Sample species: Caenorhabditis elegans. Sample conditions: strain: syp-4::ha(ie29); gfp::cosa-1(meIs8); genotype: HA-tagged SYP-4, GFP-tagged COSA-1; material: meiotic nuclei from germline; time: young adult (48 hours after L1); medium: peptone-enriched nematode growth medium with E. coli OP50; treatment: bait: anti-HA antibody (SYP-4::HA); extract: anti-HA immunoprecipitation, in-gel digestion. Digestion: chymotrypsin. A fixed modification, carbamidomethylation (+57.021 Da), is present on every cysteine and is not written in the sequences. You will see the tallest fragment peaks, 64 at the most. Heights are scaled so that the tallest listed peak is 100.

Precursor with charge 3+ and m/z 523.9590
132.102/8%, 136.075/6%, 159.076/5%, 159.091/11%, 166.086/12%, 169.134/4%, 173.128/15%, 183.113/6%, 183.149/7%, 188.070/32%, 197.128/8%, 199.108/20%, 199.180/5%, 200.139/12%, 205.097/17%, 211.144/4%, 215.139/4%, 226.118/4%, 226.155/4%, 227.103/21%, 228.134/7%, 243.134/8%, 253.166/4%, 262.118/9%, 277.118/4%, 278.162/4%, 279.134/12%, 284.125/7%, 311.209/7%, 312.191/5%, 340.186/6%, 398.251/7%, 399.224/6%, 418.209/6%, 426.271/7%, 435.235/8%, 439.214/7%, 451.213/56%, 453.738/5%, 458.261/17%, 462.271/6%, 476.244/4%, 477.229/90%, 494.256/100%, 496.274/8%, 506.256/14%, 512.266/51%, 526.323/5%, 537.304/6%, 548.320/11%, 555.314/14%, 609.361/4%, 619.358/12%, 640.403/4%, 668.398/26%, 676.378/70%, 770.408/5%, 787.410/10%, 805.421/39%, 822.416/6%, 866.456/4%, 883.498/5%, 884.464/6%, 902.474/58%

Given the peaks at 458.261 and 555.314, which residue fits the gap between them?
The difference is 97.053, which corresponds to proline (P), residue mass 97.053.

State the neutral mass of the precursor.
With 1.00728 as the proton mass, (m/z − 1.00728) × 3 = 1568.855 Da.

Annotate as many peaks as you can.
mz,ion
279.134,y2
435.235,y3
548.320,y4
619.358,y5
676.378,y6
805.421,y7
902.474,y8
458.261,b4
555.314,b5
278.162,b5++
668.398,b6
418.209,y3-NH3
787.410,y7-H2O
884.464,y8-H2O
199.108,b2-NH3
311.209,b3-H2O
312.191,b3-NH3
537.304,b5-H2O
640.403,a6
284.125,int. PEG
340.186,int. IEP
398.251,int. GAIR
136.075,imm(Y)

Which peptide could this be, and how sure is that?
SKIEPLPEGAIRPY (confidence 0.99)

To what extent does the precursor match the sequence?
m/z (calc) = 523.9594; error = -0.7 ppm.

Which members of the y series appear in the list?
y2, y3, y4, y5, y6, y7 and y8.

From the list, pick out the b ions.
b4, b5 and b6.

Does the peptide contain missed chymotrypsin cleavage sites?
No missed sites.